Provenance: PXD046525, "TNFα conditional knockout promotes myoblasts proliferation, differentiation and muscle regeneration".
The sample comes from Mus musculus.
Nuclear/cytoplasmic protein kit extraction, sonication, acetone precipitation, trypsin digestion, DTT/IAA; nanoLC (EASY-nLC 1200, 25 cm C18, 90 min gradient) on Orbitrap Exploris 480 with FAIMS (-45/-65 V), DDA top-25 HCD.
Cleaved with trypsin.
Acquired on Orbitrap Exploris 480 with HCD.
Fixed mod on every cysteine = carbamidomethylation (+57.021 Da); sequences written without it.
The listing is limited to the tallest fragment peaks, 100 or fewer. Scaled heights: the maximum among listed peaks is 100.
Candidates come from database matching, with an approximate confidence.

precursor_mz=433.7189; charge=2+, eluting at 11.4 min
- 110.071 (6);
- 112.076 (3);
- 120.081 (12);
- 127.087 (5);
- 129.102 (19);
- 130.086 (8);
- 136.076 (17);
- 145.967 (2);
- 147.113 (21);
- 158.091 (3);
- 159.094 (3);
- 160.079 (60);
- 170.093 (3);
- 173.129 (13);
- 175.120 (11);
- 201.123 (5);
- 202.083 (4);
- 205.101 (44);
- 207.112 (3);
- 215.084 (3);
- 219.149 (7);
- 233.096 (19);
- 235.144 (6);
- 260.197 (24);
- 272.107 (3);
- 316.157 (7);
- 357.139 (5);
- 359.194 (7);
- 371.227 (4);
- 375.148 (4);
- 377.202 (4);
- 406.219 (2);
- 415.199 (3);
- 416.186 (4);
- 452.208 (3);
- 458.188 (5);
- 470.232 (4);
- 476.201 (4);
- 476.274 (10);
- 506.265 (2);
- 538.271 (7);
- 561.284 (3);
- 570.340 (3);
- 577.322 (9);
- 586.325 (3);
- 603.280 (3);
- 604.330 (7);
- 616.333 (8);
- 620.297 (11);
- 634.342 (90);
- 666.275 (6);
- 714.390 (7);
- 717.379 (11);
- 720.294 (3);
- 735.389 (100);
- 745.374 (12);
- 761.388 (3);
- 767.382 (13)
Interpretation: MTGTSELK - 99%
Calculated mass: 865.4215 Da; Matched intensity: 56%; Cleavages seen: 6 of 7; Species: Mus musculus; Order not shown by the fragments: S5-E6
Marked peaks:
y1-H2O: 129.102
y1-NH3: 130.086
y1: 147.113
a2: 205.101
b2-H2O: 215.084
b2: 233.096
y2: 260.197
b3-H2O: 272.107
y7-H2O(2+): 359.194
y3-H2O: 371.227
y4: 476.274
y5: 577.322
y6-H2O: 616.333
y6: 634.342
y7-H2O: 717.379
y7: 735.389